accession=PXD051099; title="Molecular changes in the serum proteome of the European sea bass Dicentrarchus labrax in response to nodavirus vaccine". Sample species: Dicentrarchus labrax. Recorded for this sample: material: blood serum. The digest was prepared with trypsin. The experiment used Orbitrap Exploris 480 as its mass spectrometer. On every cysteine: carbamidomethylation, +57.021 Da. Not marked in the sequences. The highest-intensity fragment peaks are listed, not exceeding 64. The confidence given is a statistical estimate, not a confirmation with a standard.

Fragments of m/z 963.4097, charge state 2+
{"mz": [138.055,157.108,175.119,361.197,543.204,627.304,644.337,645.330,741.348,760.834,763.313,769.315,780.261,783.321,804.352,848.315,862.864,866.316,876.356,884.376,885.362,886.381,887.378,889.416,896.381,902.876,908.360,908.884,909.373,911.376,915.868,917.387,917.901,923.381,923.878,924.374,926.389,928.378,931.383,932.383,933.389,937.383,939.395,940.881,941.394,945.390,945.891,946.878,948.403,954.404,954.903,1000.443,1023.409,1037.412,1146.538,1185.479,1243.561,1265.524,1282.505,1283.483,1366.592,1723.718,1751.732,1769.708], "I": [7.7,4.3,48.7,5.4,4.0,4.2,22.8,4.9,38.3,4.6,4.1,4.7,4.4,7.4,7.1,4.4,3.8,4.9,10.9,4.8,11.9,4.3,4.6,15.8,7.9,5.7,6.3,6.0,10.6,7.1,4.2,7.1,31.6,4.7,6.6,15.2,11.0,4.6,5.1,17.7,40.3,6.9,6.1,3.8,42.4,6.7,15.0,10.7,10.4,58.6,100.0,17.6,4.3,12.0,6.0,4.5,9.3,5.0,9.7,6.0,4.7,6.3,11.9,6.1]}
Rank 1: unidentified